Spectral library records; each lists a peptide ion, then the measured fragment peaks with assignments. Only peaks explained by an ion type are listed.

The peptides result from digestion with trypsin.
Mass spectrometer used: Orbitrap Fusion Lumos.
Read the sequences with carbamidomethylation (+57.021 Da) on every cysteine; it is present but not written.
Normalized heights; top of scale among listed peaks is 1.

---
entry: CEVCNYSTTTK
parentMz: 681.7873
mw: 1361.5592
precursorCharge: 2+
peaks:
  129.102: 0.088  # y1-18
  133.042: 0.297  # a1
  147.112: 0.119  # y1
  248.159: 0.114  # y2
  262.085: 0.829  # a2
  275.080: 0.093  # int CN
  290.080: 1.000  # b2
  349.208: 0.144  # y3
  389.147: 0.314  # b3
  450.257: 0.167  # y4
  537.287: 0.312  # y5
  700.345: 0.184  # y6
  814.395: 0.211  # y7
  974.423: 0.805  # y8
  1073.493: 0.751  # y9
Reliability: 99%

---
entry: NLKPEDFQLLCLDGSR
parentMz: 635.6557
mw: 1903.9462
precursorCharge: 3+
peaks:
  101.071: 0.056  # imm(Q)
  120.081: 0.231  # imm(F)
  133.042: 0.047  # imm(C(cam))
  175.119: 0.056  # y1
  199.180: 0.042  # int LL-28
  200.139: 0.155  # a2
  227.175: 0.043  # int LL
  228.134: 0.079  # b2
  246.125: 0.063  # int LC-28
  274.121: 0.037  # int LC
  319.172: 0.437  # y3
  342.129: 0.082  # int PED
  434.198: 0.199  # y4
  547.282: 0.291  # y5
  617.258: 0.125  # int PEDFQ
  690.288: 0.046  # y6-17
  697.350: 0.277  # b6
  707.312: 1.000  # y6
  730.343: 0.048  # int PEDFQL
  820.397: 0.586  # y7
  844.416: 0.169  # b7
  933.483: 0.345  # y8
  972.475: 0.445  # b8
  1085.569: 0.035  # b9
Reliability: 99%

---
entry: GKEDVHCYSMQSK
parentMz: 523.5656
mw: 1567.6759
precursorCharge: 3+
peaks:
  110.071: 0.276  # imm(H)
  129.102: 1.000  # y1-18
  130.086: 0.073  # y1-17
  133.043: 0.074  # imm(C(cam))
  147.113: 0.102  # y1
  169.097: 0.070  # b2-17
  186.124: 0.156  # b2
  216.134: 0.055  # y2-18
  234.145: 0.205  # y2
  237.134: 0.073  # int VH
  245.077: 0.054  # int ED
  344.192: 0.054  # y3-18
  345.176: 0.095  # y3-17
  362.203: 0.066  # y3
  430.193: 0.090  # b4
  481.206: 0.114  # int EDVH
  493.245: 0.077  # y4
  529.260: 0.050  # b5
  580.276: 0.210  # y5
  638.326: 0.132  # a6
  666.321: 0.095  # b6
  743.340: 0.227  # y6
  826.349: 0.056  # b7
  903.369: 0.381  # y7
  1040.427: 0.488  # y8
  1076.447: 0.090  # b9
  1139.496: 0.167  # y9
  1254.522: 0.088  # y10
  1365.552: 0.234  # y11-18
  1383.566: 0.323  # y11
  1494.634: 0.060  # y12-17
Reliability: 99%

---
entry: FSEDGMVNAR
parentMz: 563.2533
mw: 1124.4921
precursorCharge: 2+
peaks:
  102.054: 0.058  # imm(E)
  120.080: 1.000  # imm(F)
  175.118: 0.080  # y1
  207.112: 0.478  # a2
  235.107: 0.215  # b2
  246.155: 0.057  # y2
  302.096: 0.017  # int EDG
  304.096: 0.026  # int DGM
  332.107: 0.065  # int SED
  343.170: 0.052  # y3-17
  346.137: 0.066  # b3-18
  360.198: 0.206  # y3
  442.240: 0.026  # y4-17
  459.266: 0.348  # y4
  479.175: 0.019  # b4
  590.306: 0.118  # y5
  647.327: 0.799  # y6
  745.332: 0.030  # y7-17
  762.354: 0.798  # y7
  873.382: 0.177  # y8-18
  891.396: 0.801  # y8
  960.414: 0.130  # y9-18
  978.427: 0.727  # y9
Reliability: 99%

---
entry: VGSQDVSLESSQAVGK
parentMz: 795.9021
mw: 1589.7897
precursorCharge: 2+
peaks:
  101.071: 0.096  # imm(Q)
  129.102: 0.106  # a2
  157.097: 0.141  # b2
  187.107: 0.060  # y2-17
  204.134: 0.387  # y2
  216.098: 0.150  # int SQ
  244.092: 0.119  # int QD
  303.202: 0.173  # y3
  313.114: 0.063  # int SQD-18
  330.165: 0.066  # int SLE
  331.124: 0.207  # int SQD
  354.178: 0.065  # b4-18
  374.167: 0.089  # int SSQA
  374.240: 0.226  # y4
  388.145: 0.208  # int GSQD
  459.221: 0.062  # a5
  469.204: 0.190  # b5-18
  487.215: 0.261  # b5
  502.299: 0.053  # y5
  589.328: 0.143  # y6
  676.362: 0.319  # y7
  787.392: 0.073  # p-17^2
  805.403: 0.362  # y8
  918.491: 0.281  # y9
  1005.518: 1.000  # y10
  1104.588: 0.277  # y11
  1219.614: 0.280  # y12
Reliability: 99%